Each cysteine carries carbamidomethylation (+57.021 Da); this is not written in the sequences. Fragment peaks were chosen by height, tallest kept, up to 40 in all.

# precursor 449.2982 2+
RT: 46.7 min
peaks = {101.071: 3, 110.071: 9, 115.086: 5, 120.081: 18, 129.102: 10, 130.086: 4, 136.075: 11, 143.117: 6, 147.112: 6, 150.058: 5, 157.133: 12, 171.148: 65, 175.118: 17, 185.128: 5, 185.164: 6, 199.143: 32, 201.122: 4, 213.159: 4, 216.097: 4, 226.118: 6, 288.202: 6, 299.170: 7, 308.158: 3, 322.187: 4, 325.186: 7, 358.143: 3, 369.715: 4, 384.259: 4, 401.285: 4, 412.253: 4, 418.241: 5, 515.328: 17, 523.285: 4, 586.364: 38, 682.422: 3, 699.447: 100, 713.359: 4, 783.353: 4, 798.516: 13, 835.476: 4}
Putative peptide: VVLANILR
P(correct): 99%
Modified residues: none
Molecular formula: C41H76N12O10
Error: +1.2 ppm
Explained intensity: 71%
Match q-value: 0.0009
Stretches of unproven order: none
Peak assignments: y1+ +R at 175.118 | y2+ +L at 288.202 | y3+ +I at 401.285 | y4+ +N at 515.328 | y5+ +A at 586.364 | y6+ +L at 699.447 | y7+ +V at 798.516 | b2+ +VV at 199.143 | y3-NH3+ at 384.259 | y6-NH3+ at 682.422 | a2+ at 171.148 | LA-CO internal at 157.133 | LA internal at 185.128 | VL-CO internal at 185.164 | VL internal at 213.159 | LAN internal at 299.170 | LANI internal at 412.253

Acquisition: The sample was sourced from Actinia fragacea. Experimental condition: extract: SDT buffer protein extract, trypsin digest. Enzyme: trypsin. Measurements were performed with Q Exactive HF as the instrument.